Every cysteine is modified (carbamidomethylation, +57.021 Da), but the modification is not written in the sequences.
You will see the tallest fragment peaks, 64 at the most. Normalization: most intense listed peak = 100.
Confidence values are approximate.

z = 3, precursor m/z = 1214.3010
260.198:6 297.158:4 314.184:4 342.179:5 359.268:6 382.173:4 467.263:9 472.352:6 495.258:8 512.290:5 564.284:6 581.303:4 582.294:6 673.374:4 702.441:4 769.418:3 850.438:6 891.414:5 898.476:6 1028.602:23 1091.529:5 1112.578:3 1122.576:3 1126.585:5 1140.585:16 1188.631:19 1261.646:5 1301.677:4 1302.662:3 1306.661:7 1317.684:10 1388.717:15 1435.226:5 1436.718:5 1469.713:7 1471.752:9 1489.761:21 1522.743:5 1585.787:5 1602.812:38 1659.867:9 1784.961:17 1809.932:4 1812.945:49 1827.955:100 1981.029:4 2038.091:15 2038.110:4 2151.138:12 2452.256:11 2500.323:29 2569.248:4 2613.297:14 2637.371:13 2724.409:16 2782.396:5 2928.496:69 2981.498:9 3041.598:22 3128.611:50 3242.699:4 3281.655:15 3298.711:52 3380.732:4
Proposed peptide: GNAVGLSLGFSHPVEHPLPAGITAECPTQTEIVLK as its M+1 isotope - near certain
Theoretical neutral mass: 3638.8767 Da
Matched intensity: 89%
Cleavages seen: 22 of 34
Organism: Enterobacter cloacae
Observed mass: 3639.881 Da (M+1 peak)
Ions assigned: 260.198 -> y2 +LK; 359.268 -> y3 +V; 472.352 -> y4 +I; 702.441 -> y6 +TE; 1028.602 -> y9 +PTQ; 1188.631 -> y10 +C; 1317.684 -> y11 +E; 1388.717 -> y12 +A; 1489.761 -> y13 +T; 1659.867 -> y15 +GI; 1827.955 -> y17 +PA; 2500.323 -> y23; 2637.371 -> y24 +H; 2724.409 -> y25 +S; 2928.496 -> y27 +GF; 3041.598 -> y28 +L; 3128.611 -> y29 +S; 3298.711 -> y31 +GL; 342.179 -> b4; 512.290 -> b6 +GL; 769.418 -> b9 +SLG; 1140.585 -> b12 +FSH; 1602.812 -> b16; 850.438 -> b17²⁺ +P; 1812.945 -> b18 +L; 1981.029 -> b20 +PA; 2038.091 -> b21 +G; 2151.138 -> b22 +I; 1126.585 -> b23²⁺ +T; 2452.256 -> b25 +AE; 1306.661 -> b26²⁺ +C; 1469.713 -> b29²⁺ +PTQ; 3281.655 -> b32 +TEI; 3380.732 -> b33 +V; 1471.752 -> y13-H2O; 1809.932 -> y17-H2O; 382.173 -> b5-NH3; 495.258 -> b6-NH3; 581.303 -> b7-H2O; 582.294 -> b7-NH3; 898.476 -> b10-H2O; 1122.576 -> b12-H2O; 1585.787 -> b16-NH3; 314.184 -> a4; 1112.578 -> a12; 1784.961 -> a18; 673.374 -> int. PVEHPL

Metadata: Material from Enterobacter cloacae was analysed. Sample conditions: strain: ATCC 23355; material: cell lysate; extract: streptavidin enrichment of click-labelled proteins. Protease for the digest: trypsin. Tandem mass spectra were obtained on Q Exactive Plus. Fragments with a clear isotope pattern were recalculated as singly charged ions.